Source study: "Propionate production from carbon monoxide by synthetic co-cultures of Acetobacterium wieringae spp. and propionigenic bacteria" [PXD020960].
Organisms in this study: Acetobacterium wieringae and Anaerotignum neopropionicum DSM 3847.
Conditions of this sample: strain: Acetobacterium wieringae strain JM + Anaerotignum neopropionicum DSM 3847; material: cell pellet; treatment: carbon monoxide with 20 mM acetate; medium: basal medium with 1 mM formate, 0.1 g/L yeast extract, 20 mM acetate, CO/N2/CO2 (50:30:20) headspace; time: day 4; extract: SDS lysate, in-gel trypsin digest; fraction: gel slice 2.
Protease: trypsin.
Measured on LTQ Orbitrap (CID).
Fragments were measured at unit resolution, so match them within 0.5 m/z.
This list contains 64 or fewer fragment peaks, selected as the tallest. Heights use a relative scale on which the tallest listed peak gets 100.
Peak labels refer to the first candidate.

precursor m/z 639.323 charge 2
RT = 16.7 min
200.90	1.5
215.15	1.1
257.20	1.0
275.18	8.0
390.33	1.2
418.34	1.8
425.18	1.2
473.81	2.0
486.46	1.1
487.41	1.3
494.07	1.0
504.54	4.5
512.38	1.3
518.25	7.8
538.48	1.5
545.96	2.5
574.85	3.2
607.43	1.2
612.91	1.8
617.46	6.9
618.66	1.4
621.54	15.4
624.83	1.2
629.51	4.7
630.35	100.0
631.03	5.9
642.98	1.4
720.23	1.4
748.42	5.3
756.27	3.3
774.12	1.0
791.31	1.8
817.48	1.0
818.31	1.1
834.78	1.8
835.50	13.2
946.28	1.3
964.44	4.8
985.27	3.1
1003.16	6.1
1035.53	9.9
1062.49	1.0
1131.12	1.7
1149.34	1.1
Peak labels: [(275.18, "y2 +KK"), (617.46, "y5 +IND"), (748.42, "y6 +M"), (835.50, "y7 +S"), (964.44, "y8 +E"), (1035.53, "y9 +A"), (518.25, "y9^2"), (574.85, "y10^2 +L"), (756.27, "b7-H2O"), (630.35, "precursor-H2O^2"), (618.66, "y5 iso1")]
Candidate: ELAESMINDKK (confident, 99%)
PTMs: none | Intensity explained: 68% | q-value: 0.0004 | Protein: Membrane lipoprotein TpN38(B) (CLNEO_12610, A0A136WFR7) | Residues: 227-237 | Measured neutral mass: 1276.631 Da | Stretches of unproven order: I7-D9